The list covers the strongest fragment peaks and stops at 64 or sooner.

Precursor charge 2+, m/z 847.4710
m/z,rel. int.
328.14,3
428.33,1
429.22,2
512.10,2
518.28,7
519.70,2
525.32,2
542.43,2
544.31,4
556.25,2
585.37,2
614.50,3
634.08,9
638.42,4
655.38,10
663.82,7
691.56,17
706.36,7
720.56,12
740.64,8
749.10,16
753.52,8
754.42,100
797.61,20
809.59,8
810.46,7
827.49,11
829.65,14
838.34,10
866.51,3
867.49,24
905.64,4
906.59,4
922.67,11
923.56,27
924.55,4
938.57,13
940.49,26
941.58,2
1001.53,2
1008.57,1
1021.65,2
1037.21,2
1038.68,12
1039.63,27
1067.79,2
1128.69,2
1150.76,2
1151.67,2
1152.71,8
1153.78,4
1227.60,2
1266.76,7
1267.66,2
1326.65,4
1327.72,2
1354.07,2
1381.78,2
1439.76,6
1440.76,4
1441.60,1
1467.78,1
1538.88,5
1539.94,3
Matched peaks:
b5-17 525.32
y4 544.31
y11(2+) 634.08
b6-17 638.42
b6 655.38
y6 754.42
b8-18 809.59
b8 827.49
prec-18(2+) 838.34
y7 867.49
b9-18 922.67
b9-17 923.56
b9-17+i 924.55
y8 938.57
b9 940.49
b9+i 941.58
y9 1039.63
b11 1150.76
b11+i 1151.67
y10 1152.71
y10+i 1153.78
y11 1266.76
y11+i 1267.66
Rank 1: IINSNLTAIPITEER(+10.01) (confidence 99%)
Formula: C67[13C]6H126N16[15N]4O25 | Precursor mass error: -0.7 ppm | Bonds covered: 7 of 14 | From protein: LysR family regulatory protein (NWMN_0035, A0A0H3KD85) | Taxon: Staphylococcus aureus | Observed mass: 1692.927 Da | Residues whose order the peaks leave open: I1-S4, P10-I11, T12-R15

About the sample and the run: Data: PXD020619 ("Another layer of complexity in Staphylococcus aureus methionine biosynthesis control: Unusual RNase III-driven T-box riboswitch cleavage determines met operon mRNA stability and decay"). Species sampled: Staphylococcus aureus subsp. aureus str. Newman. Sample details: strain: Newman; material: cells; medium: chemically defined medium without methionine; treatment: methionine addition after methionine deprivation; dose: 10 mM methionine. Proteolysis: trypsin. Expect fragment mass errors of up to 0.5 m/z.